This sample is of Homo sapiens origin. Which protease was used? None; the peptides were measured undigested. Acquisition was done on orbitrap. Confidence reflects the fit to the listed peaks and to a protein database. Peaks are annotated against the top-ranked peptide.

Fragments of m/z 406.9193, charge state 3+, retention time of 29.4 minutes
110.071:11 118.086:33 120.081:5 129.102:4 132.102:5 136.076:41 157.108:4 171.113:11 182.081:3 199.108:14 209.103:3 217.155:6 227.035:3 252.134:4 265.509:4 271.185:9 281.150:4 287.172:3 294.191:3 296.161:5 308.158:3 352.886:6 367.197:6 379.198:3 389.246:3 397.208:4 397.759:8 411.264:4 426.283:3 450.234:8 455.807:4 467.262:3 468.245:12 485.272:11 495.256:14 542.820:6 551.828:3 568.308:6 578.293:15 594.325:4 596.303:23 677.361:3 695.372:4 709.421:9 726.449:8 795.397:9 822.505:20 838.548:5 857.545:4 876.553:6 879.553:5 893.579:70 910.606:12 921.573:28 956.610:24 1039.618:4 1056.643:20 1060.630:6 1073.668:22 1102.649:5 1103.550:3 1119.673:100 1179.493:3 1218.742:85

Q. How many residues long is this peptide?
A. Number of residues: 9.

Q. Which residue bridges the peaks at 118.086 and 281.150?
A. Delta = 163.064; match: tyrosine (Y) (residue mass 163.063).

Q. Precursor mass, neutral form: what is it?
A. From (m/z − 1.00728) × 3 we get 1217.736 Da.

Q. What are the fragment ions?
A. 118.086 [y1 +V] | 281.150 [y2 +Y] | 157.108 [b2++ +RR] | 726.449 [b5 +KER] | 709.421 [b5-NH3] | 822.505 [b6-NH3] | 411.264 [b6-H2O++] | 921.573 [b7-NH3] | 542.820 [b8-NH3++] | 1218.742 [parent] | 136.076 [imm. Y]

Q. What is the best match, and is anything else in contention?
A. RRKERLVYV 0.99